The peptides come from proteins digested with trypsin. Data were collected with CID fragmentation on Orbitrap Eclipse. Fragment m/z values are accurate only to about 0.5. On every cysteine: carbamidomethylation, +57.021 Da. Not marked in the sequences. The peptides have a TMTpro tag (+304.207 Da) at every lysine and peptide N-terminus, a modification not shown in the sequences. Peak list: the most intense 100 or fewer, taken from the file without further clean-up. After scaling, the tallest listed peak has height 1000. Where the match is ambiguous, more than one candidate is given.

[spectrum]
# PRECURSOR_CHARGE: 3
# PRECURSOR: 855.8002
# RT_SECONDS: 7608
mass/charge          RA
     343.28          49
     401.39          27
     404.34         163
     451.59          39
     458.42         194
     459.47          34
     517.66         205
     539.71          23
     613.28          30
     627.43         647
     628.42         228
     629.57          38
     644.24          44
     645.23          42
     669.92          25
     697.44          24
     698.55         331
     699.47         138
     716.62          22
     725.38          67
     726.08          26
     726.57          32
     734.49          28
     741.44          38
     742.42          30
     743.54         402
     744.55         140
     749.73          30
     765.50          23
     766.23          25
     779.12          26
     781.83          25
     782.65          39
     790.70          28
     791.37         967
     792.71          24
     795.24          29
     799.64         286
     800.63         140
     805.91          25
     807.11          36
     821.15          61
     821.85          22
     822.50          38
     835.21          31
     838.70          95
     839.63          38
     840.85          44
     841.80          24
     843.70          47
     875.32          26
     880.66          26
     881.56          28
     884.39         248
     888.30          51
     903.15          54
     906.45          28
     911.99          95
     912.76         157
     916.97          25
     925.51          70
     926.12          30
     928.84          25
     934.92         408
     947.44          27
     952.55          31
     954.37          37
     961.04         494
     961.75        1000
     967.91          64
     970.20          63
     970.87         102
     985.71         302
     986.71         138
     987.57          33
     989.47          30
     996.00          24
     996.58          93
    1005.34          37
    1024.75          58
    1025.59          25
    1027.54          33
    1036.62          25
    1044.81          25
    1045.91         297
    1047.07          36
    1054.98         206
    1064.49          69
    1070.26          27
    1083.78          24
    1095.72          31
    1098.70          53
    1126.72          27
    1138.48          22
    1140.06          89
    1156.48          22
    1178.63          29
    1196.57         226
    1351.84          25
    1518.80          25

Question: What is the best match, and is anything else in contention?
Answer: VLPEPPSAEDQLWTAPELLR, high, 99%

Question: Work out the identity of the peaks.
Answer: 401.39 [y3]; 404.34 [b1]; 517.66 [b2]; 627.43 [y5]; 628.42 [y5 isotope]; 698.55 [y6]; 699.47 [y6 isotope]; 743.54 [b4]; 744.55 [b4 isotope]; 791.37 [b12²⁺]; 799.64 [y7]; 800.63 [y7 isotope]; 884.39 [b13²⁺]; 911.99 [y16²⁺]; 934.92 [b14²⁺]; 961.04 [b15-H2O²⁺]; 985.71 [y8]; 986.71 [y8 isotope]; 996.58 [a7]; 1024.75 [b7]; 1025.59 [b7 isotope]; 1095.72 [b8]; 1098.70 [y9]; 1140.06 [b18²⁺]; 1196.57 [b19²⁺]